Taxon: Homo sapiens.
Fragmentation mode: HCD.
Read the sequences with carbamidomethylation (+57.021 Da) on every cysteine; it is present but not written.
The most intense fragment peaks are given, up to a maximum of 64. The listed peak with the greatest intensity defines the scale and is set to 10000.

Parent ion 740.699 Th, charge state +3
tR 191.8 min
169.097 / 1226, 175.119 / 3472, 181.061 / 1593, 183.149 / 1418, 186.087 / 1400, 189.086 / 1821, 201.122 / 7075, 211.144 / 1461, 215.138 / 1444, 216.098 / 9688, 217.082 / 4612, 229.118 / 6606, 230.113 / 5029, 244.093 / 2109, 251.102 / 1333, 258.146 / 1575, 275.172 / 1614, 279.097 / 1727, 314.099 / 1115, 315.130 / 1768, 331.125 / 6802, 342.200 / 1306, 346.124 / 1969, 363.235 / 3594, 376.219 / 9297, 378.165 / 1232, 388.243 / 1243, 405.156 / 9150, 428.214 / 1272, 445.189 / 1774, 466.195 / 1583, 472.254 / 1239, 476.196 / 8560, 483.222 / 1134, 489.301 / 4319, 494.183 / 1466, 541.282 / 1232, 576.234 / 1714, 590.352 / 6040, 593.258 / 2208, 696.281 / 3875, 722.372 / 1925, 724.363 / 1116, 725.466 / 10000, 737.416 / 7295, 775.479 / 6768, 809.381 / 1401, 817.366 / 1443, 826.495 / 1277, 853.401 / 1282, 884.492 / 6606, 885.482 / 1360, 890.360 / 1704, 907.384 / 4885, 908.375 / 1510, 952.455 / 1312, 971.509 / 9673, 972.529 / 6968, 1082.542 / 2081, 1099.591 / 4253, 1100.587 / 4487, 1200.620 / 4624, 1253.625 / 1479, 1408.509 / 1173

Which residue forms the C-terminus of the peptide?
Lysine (K)

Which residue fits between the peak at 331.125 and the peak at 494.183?
With a residue mass of 163.063, tyrosine (Y) matches the gap of 163.058.

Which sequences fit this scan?
#1 SQDYVANELTQSFFTITQK (prob. 0.99)

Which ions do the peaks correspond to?
AN internal (186.087), LT internal (215.138), b2 (216.098), TQ internal (230.113), QD internal (244.093), DY-CO internal (251.102), y2-NH3 (258.146), y2 (275.172), DY internal (279.097), b3-NH3 (314.099), ANE internal (315.130), b3 (331.125), y3 (376.219), DYV internal (378.165), ANEL internal (428.214), a4 (466.195), SFFT internal (483.222), y4 (489.301), b4 (494.183), y9-H2O++ (541.282), b5-NH3 (576.234), y5 (590.352), b5 (593.258), y6 (737.416), y7 (884.492), b8-NH3 (890.360), b8 (907.384), y8 (971.509), y9-NH3 (1082.542), y9 (1099.591), y9 isotope (1100.587), y10 (1200.620)

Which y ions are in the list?
y2, y3, y4, y5, y6, y7, y8, y9 and y10.

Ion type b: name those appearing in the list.
b2, b3, b4, b5 and b8.

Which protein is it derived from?
DNA polymerase epsilon catalytic subunit A (POLE, Q07864), residues 2051 to 2069.

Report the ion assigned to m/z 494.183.
The peak at m/z 494.183 is the ion b4, which here means the first 4 residues (SQDY), charge 1+.